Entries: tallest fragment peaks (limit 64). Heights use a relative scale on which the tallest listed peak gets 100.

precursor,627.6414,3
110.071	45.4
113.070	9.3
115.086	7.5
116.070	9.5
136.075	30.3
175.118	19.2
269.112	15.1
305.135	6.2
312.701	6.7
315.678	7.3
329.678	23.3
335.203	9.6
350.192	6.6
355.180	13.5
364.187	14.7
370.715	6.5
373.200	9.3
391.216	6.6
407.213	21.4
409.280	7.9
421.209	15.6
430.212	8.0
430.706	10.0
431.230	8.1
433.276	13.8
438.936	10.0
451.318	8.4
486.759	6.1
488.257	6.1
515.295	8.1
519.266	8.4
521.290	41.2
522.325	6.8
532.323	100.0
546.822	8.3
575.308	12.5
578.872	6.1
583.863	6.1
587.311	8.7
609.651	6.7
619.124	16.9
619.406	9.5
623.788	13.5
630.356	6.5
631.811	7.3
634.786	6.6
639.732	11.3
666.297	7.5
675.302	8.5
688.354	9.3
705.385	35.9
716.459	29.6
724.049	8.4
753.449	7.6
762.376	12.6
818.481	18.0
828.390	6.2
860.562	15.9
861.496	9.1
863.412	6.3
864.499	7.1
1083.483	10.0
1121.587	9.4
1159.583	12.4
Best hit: [+304.2071]-TN[+0.9840]HSNIM[+15.9949]DDPFIR - 98%
Modifications: a TMTpro tag on the N-terminus, deamidation on N2 and oxidation on M7; Molecular formula: C74[13C]7H126N20[15N]2O27S; Mass error: -1.9 ppm; Cleavages seen: 8 of 12; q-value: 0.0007; Protein: COP9 signalosome complex subunit 2 (COPS2, P61201); Residues: 332-344; Organism: Homo sapiens; Neutral mass: 1879.902 Da; Order not fixed by the main ion series: T1-N2, P10-I12
What each peak is:
| m/z | ion |
|---|---|
| 532.323 | y4 |
| 110.071 | H immonium |
| 521.290 | b2 |
| 329.678 | b3++ |
| 175.118 | y1 |
| 421.209 | b5-H2O++ |
| 364.187 | b4-H2O++ |
| 762.376 | y6 |
| 373.200 | b4++ |
| 675.302 | b9++ |
| 515.295 | y4-NH3 |
| 430.212 | b5++ |
| 666.297 | b9-H2O++ |
| 630.356 | a3 |
| 486.759 | b6++ |

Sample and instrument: The sample was obtained from Homo sapiens. The sample: run type: fraction series; material: spinal cord tissue; extract: high-pH reversed-phase peptide fraction; fraction: 43. The proteins had been digested by trypsin. Spectra were recorded on Orbitrap Astral using HCD fragmentation.